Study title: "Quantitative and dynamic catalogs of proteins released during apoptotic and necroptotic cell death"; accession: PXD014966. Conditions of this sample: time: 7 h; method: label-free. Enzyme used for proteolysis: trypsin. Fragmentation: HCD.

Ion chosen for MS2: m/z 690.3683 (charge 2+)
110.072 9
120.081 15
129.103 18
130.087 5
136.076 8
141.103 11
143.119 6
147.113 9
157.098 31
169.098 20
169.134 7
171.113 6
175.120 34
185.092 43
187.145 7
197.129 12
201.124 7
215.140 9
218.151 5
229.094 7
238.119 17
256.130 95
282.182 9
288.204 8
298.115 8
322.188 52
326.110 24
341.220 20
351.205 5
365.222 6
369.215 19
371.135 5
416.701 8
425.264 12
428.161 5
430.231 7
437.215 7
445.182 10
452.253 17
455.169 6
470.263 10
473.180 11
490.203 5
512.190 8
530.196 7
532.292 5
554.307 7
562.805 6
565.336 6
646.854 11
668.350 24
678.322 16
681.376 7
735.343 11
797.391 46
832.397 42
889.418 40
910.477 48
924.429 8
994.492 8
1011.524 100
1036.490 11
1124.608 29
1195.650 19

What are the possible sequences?
SPALTIENEHIR
Assignment confidence: 0.99
Runners-up: -

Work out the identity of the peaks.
{"110.07": "imm(H)", "141.10": "internal PA-28", "157.10": "a2", "169.10": "internal PA", "175.12": "y1", "185.09": "b2", "187.15": "internal LT-28", "197.13": "internal LT-18", "215.14": "internal LT", "238.12": "b3-18", "256.13": "b3", "282.18": "internal PAL", "288.20": "y2", "341.22": "a4", "351.21": "b4-18", "369.22": "b4", "425.26": "y3", "452.25": "b5-18", "470.26": "b5", "554.31": "y4", "562.81": "y9^2", "565.34": "b6-18", "646.85": "y11^2", "668.35": "y5", "797.39": "y6", "910.48": "y7", "994.49": "y8-17", "1011.52": "y8", "1124.61": "y9", "1195.65": "y10"}

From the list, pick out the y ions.
y1, y2, y3, y4, y5, y6, y7, y8, y9, y10 and y11.

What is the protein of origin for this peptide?
Lysosomal alpha-mannosidase (MAN2B1, O00754), residues 602 to 613.

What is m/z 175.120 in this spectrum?
The ion at m/z 175.120 is y1, corresponding to the last residue (R), charge 1+.